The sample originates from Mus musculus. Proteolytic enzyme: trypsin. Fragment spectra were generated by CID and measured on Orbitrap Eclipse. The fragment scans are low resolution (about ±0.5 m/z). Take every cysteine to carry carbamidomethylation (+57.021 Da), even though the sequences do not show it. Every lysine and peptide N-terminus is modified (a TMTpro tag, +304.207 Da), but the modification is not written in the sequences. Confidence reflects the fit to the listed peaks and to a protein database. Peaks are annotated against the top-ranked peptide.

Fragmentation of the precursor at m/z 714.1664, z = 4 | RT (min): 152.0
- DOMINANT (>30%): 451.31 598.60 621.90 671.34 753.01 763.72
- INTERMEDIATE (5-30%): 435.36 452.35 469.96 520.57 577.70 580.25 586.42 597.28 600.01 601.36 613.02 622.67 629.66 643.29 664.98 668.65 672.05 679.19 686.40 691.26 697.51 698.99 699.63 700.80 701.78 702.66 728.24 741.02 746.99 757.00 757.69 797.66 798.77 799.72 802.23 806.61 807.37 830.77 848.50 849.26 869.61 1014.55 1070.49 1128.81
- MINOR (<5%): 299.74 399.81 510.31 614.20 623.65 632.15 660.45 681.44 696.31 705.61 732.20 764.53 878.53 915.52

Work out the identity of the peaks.
451.31 y1 | 452.35 y1 13C | 598.60 y2 | 621.90 b10²⁺ | 664.98 y9²⁺ | 671.34 b11²⁺ | 697.51 y3 | 699.63 b4 | 700.80 y10²⁺ | 728.24 b12²⁺ | 757.00 y11²⁺ | 763.72 b13²⁺ | 798.77 b5 | 806.61 y12²⁺ | 848.50 b15²⁺ | 869.61 b6 | 1014.55 b18²⁺ | 1070.49 b19-H2O²⁺ | 1128.81 b20²⁺

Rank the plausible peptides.
IIPAVASTNAVIAAVCATEVFK
Confidence: very strong, 99%

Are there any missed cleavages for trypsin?
Missed sites: 0.

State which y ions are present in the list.
y1, y2, y3, y9, y10, y11 and y12.